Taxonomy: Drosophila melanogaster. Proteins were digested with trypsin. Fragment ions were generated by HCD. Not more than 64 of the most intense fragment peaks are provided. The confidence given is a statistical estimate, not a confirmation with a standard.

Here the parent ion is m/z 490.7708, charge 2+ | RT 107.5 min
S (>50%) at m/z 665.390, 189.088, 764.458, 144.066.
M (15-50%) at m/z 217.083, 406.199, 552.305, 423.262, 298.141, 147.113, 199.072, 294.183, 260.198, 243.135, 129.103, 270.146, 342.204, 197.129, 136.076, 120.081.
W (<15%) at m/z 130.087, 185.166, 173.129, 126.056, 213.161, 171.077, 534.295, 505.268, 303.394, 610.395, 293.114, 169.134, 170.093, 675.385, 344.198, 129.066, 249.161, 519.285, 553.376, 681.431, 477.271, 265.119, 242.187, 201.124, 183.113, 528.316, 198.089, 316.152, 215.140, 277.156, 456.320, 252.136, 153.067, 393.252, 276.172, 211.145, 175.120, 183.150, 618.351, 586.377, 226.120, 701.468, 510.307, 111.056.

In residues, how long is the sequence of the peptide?
8 residues long.

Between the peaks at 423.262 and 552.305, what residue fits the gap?
Subtraction gives 129.043, which matches the residue mass of glutamate (E) (129.043).

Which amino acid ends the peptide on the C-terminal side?
K, lysine.

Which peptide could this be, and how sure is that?
DTVLEYLK
Certainty: almost certain
Alternative assignments: none close

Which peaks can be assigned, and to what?
147.113 = y1; 260.198 = y2; 423.262 = y3; 552.305 = y4; 665.390 = y5; 764.458 = y6; 217.083 = b2; 316.152 = b3; 129.103 = y1-H2O; 130.087 = y1-NH3; 242.187 = y2-H2O; 534.295 = y4-H2O; 199.072 = b2-H2O; 298.141 = b3-H2O; 189.088 = a2; 173.129 = int. TV-CO; 183.113 = int. TV-H2O; 185.166 = int. VL-CO; 201.124 = int. TV; 213.161 = int. VL; 215.140 = int. LE-CO; 243.135 = int. LE; 249.161 = int. YL-CO; 265.119 = int. EY-CO; 277.156 = int. YL; 293.114 = int. EY; 342.204 = int. VLE; 406.199 = int. LEY; 505.268 = int. VLEY; 519.285 = int. LEYL; 136.076 = imm(Y)

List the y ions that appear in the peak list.
y1, y2, y3, y4, y5 and y6.

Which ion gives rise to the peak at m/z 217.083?
m/z 217.083 corresponds to b2, i.e. the first 2 residues (DT), charge 1+.